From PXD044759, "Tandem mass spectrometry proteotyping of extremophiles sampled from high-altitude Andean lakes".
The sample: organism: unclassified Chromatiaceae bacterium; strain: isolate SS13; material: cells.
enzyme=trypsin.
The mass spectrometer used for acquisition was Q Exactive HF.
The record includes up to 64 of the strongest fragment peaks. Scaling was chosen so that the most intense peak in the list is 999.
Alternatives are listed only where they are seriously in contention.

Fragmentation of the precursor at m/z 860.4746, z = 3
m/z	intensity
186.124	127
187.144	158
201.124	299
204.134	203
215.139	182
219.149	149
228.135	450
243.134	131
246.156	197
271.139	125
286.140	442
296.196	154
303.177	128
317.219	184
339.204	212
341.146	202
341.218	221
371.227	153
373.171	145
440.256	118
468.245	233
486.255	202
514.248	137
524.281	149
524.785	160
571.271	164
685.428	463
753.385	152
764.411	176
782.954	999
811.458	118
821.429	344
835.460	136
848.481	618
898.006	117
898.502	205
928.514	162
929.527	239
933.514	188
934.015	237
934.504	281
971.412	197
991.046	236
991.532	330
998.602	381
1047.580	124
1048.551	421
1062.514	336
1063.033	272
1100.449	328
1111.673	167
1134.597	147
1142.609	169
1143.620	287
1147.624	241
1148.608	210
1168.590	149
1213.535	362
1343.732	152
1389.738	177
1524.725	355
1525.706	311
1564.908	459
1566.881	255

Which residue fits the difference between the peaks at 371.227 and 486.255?
Subtraction gives 115.028, which matches the residue mass of aspartate (D) (115.027).

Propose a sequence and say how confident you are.
LSLGDLDAVMPQDLINAKPISAAVK
Probability: 99%
Could also be: none found

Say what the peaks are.
  201.124 b2+
  286.140 int. LGD
  296.196 b3-H2O+
  317.219 y3+
  341.146 int. PQD
  341.218 int. LIN
  371.227 b4+
  373.171 int. SLGD
  468.245 b5-H2O+
  486.255 b5+
  685.428 y7+
  782.954 y15++
  848.481 y16++
  898.006 y17++
  898.502 y17++ isotope
  933.514 y18++
  934.015 y18++ isotope
  991.046 y19++
  998.602 y10+
  1047.580 y20++
  1111.673 y11+
  1564.908 y15+

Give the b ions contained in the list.
b2, b4 and b5.

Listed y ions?
y3, y7, y10, y11, y15, y16, y17, y18, y19 and y20.